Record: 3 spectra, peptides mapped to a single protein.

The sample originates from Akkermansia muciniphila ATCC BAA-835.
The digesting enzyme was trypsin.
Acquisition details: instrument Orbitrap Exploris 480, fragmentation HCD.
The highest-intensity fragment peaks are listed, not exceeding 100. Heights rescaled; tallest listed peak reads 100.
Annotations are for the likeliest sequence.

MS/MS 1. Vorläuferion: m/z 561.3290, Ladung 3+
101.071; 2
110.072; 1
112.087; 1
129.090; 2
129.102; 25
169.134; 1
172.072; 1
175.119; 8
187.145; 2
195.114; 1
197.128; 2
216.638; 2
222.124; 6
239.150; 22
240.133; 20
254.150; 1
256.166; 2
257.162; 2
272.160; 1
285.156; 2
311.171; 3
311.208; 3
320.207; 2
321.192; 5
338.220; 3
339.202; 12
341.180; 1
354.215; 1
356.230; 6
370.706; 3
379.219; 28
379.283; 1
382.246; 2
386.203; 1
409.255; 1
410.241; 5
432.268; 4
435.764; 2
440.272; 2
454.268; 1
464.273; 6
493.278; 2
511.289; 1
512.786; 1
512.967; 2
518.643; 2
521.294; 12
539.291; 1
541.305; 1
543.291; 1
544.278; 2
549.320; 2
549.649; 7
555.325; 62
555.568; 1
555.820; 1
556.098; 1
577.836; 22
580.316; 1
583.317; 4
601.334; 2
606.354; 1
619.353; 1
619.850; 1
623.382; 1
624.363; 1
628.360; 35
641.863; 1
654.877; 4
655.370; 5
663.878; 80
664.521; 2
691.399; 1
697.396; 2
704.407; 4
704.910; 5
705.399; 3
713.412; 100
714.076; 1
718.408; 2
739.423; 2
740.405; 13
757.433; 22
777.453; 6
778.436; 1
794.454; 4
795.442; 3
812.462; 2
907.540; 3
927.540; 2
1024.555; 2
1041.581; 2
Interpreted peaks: 175.119 is y1 +R; 432.268 is y3 +TR; 216.638 is y3^2; 757.433 is y6 +PVE; 379.219 is y6^2; 435.764 is y7^2 +I; 927.540 is y8 +G; 464.273 is y8^2; 1041.581 is y9 +N; 521.294 is y9^2; 577.836 is y10^2 +L; 628.360 is y11^2 +T; 663.878 is y12^2 +A; 713.412 is y13^2 +V; 777.453 is y14^2 +K; 518.643 is y14^3; 257.162 is b2 +QK; 356.230 is b3 +V; 812.462 is b8; 739.423 is y6-18; 740.405 is y6-17; 370.706 is y6-17^2; 1024.555 is y9-17; 512.786 is y9-17^2; 619.353 is y11-18^2; 619.850 is y11-17^2; 654.877 is y12-18^2; 655.370 is y12-17^2; 704.407 is y13-18^2; 239.150 is b2-18; 240.133 is b2-17; 338.220 is b3-18; 339.202 is b3-17; 409.255 is b4-18; 410.241 is b4-17; 511.289 is b5-17; 623.382 is b6-18; 794.454 is b8-18; 795.442 is b8-17; 907.540 is b9-18; 454.268 is b9-18^2; 101.071 is a1; 555.325 is prec-18^3; 169.134 is PV-28 internal; 172.072 is NG internal; 197.128 is PV internal; 254.150 is VAT-18 internal; 272.160 is VAT internal; 285.156 is LNG internal; 386.203 is TLNG internal; 583.317 is PVETR internal; 112.087 is Imm-R-17; 704.910 is y13-18^2 isotope
Possible peptides: {"QKVATLNGIPVETRR": 0.99}

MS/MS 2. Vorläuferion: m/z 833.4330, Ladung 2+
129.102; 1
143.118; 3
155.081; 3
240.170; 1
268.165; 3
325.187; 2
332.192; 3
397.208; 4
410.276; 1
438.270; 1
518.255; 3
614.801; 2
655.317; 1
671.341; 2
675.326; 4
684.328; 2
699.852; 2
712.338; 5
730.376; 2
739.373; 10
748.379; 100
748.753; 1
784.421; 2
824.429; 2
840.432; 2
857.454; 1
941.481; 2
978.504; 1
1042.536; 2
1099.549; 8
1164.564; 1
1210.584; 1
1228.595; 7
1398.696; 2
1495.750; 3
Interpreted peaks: 332.192 is y4; 518.255 is y6 +GE; 655.317 is y7 +H; 712.338 is y8 +G; 840.432 is y9 +K; 941.481 is y10 +T; 1042.536 is y11 +T; 1099.549 is y12 +G; 1228.595 is y13 +E; 614.801 is y13^2; 671.341 is y14^2 +I; 1398.696 is y15 +G; 699.852 is y15^2; 1495.750 is y16 +P; 748.379 is y16^2; 268.165 is b3 +GIP; 325.187 is b4 +G; 438.270 is b5 +I; 129.102 is y1-18; 1210.584 is y13-18; 739.373 is y16-18^2; 143.118 is a2; 240.170 is a3; 410.276 is a5; 824.429 is prec-18^2; 155.081 is PG internal; 397.208 is PGIE internal
Possible peptides: {"GIPGIEGTTKGHGEGGAK": 0.99}

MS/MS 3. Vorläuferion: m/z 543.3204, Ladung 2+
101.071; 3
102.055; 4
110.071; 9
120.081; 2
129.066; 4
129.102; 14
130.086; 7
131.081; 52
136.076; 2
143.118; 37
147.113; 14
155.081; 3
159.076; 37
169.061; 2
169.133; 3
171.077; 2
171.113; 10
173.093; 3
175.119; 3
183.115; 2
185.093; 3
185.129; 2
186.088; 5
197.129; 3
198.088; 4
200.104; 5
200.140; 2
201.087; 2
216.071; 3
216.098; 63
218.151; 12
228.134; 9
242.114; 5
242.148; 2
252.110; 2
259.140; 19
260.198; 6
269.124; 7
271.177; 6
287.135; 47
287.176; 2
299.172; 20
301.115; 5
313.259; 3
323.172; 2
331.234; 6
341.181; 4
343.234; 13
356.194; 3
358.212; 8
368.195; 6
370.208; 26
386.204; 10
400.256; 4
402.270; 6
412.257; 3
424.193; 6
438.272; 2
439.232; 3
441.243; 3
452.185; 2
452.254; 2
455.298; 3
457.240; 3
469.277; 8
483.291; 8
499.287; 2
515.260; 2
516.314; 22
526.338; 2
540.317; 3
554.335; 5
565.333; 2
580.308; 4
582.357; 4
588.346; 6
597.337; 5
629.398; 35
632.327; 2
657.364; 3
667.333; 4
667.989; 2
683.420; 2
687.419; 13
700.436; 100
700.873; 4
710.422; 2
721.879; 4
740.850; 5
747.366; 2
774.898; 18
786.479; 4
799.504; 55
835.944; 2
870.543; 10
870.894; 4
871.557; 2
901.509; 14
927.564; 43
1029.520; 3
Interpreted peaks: 147.113 is y1 +K; 218.151 is y2 +A; 331.234 is y3 +I; 402.270 is y4 +A; 516.314 is y5 +N; 629.398 is y6 +I; 700.436 is y7 +A; 799.504 is y8 +V; 400.256 is y8^2; 870.543 is y9 +A; 927.564 is y10 +G; 159.076 is b2 +SA; 216.098 is b3 +G; 287.135 is b4 +A; 386.204 is b5 +V; 457.240 is b6 +A; 129.102 is y1-18; 130.086 is y1-17; 200.140 is y2-18; 499.287 is y5-17; 198.088 is b3-18; 269.124 is b4-18; 368.195 is b5-18; 439.232 is b6-18; 131.081 is a2; 259.140 is a4; 358.212 is a5; 101.071 is AG-28 internal; 129.066 is AG internal; 143.118 is AV-28 internal; 171.113 is AV internal; 185.129 is AI internal; 186.088 is NA internal; 200.104 is AGA internal; 228.134 is IN internal; 242.148 is AVA internal; 299.172 is AIN internal; 370.208 is AINA internal; 412.257 is INAI internal
Possible peptides: {"SAGAVAINAIAK": 0.99}

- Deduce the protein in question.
  Transketolase (Amuc_0530, B2UNZ8).

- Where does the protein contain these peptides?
  GIPGIEGTTKGHGEGGAK (262-279), SAGAVAINAIAK (371-382), QKVATLNGIPVETRR (534-548).

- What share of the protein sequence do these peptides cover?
  Covered: 45 of 677 residues = 7%.